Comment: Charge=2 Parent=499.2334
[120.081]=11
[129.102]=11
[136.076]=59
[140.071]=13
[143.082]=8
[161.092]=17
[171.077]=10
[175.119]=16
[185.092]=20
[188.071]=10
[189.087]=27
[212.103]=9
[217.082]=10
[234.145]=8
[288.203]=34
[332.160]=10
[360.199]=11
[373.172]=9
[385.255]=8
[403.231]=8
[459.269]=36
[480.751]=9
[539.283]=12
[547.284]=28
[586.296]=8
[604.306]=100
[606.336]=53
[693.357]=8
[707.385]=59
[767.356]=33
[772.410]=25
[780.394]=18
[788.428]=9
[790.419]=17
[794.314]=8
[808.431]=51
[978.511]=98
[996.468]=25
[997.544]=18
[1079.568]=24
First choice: ETYGGSDLR, 99%
Modified residues: none
Theoretical neutral mass: 996.4512 Da
Error: +1.0 ppm
Matched intensity: 28%
Bond coverage: 5 of 8
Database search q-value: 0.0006
Protein match: V-set and immunoglobulin domain-containing protein 2 (VSIG2, Q96IQ7)
Protein's organism: Homo sapiens
Fragment annotation: y1 +R at 175.119, y2 +L at 288.203, y3 +D at 403.231, y5 +GS at 547.284, y6 +G at 604.306, y6-H2O at 586.296, internal-GSDL at 373.172, Y immonium at 136.076
Probably co-isolated: TSTTFVQGR, charge 2, m/z 498.76; its peaks: b2 at 189.087, y3 at 360.199, y4 at 459.269, y5 at 606.336, y6 at 707.385, y7 at 808.431

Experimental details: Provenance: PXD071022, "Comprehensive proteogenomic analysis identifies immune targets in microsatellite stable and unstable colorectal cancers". The sample material stems from Homo sapiens. Recorded for this sample: material: primary tumor tissue (colon); clinical group: colorectal adenocarcinoma; extract: HLA class I peptides (W6/32 immunoprecipitation). Sample preparation did not include digestion with a protease. Note that the instrument was Orbitrap Ascend.